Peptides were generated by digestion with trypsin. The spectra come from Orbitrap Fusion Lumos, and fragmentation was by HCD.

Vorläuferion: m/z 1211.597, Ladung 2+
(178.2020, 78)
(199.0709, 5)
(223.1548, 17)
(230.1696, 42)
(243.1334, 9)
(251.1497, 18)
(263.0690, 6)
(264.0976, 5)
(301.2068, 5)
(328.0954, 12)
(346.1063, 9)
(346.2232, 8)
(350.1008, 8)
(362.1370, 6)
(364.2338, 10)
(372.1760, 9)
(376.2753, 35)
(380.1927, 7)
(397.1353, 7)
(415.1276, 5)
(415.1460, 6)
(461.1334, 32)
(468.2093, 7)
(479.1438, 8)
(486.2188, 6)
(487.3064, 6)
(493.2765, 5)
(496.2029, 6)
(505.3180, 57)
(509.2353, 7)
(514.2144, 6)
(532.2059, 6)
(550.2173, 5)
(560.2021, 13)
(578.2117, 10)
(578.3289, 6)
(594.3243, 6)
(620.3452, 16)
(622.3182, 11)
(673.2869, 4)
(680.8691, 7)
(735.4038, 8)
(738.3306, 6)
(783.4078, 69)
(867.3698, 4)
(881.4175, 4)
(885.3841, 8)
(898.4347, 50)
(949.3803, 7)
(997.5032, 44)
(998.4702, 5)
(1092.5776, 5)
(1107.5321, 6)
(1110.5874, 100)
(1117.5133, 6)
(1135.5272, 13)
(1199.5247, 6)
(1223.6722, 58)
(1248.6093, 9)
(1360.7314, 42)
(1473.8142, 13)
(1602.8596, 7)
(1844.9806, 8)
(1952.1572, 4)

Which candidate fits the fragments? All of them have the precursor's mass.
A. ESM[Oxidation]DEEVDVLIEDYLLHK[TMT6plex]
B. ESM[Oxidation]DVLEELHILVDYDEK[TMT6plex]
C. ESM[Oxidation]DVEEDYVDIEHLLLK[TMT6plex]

Answer: B
Matching b and y ions: 2 for A, 17 for B and 4 for C.

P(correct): 0.99
Identified fragments:
- b2-H2O, 199.07
- internal LH-CO, 223.15
- intact tag, 230.17
- internal LE, 243.13
- internal LH, 251.15
- internal M[Oxidation]D, 263.07
- b3-H2O, 346.11
- internal SM[Oxidation]D, 350.10
- internal M[Oxidation]DV, 362.14
- internal LHI, 364.23
- internal LEE, 372.18
- y1, 376.28
- internal ELH, 380.19
- b4-CH4SO, 415.15
- b4-H2O, 461.13
- b4, 479.14
- y2-H2O, 487.31
- internal ELHI, 493.28
- y2, 505.32
- internal EELH, 509.24
- b5-CH4SO, 514.21
- a5, 550.22
- b5-H2O, 560.20
- b5, 578.21
- y3, 620.35
- b6-H2O, 673.29
- y9²⁺, 680.87
- y4, 783.41
- b8-CH4SO, 885.38
- y5, 898.43
- b8, 949.38
- y6, 997.50
- b9-CH4SO, 998.47
- y7-H2O, 1092.58
- y7, 1110.59
- b10-CH4SO, 1135.53
- b10, 1199.52
- y8, 1223.67
- b11-CH4SO, 1248.61
- y9, 1360.73
- y10, 1473.81
- y11, 1602.86
- y13, 1844.98